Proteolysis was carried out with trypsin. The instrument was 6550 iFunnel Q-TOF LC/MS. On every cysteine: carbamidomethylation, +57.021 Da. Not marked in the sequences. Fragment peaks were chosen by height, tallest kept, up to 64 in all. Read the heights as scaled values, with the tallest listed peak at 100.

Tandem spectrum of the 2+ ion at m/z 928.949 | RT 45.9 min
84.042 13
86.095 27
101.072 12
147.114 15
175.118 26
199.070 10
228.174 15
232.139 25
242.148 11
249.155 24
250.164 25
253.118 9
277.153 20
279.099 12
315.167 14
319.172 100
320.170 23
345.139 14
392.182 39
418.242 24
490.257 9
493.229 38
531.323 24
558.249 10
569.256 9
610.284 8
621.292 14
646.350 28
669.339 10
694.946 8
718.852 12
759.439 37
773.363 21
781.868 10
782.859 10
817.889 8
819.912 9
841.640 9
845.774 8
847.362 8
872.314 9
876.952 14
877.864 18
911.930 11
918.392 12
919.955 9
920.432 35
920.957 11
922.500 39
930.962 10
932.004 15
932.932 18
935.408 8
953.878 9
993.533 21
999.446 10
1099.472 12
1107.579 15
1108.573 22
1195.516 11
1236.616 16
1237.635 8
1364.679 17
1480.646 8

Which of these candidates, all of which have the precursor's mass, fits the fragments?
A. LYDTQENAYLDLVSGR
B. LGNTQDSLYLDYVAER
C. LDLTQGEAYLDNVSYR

LYDTQENAYLDLVSGR, listed as A.

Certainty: almost certain
What each peak is: y_3 = 319.172, b_3 = 392.182, y_8 = 922.500, b_4 = 493.229, y_7 = 759.439, prec-NH3^2 = 920.432, y_6 = 646.350, imm. L/I = 86.095, y_1 = 175.118, y_2 = 232.139, y_4 = 418.242, y_5 = 531.323, y_9 = 993.533, b_2 = 277.153, y_12 = 1364.679, y_11 = 1236.616, y_10 = 1107.579, DTQ internal = 345.139, b_5 = 621.292, imm. Q = 101.072, YD internal = 279.099, b_8-NH3 = 918.392, y_14-H2O^2 = 781.868, prec-H2O^2 = 919.955, b_8 = 935.408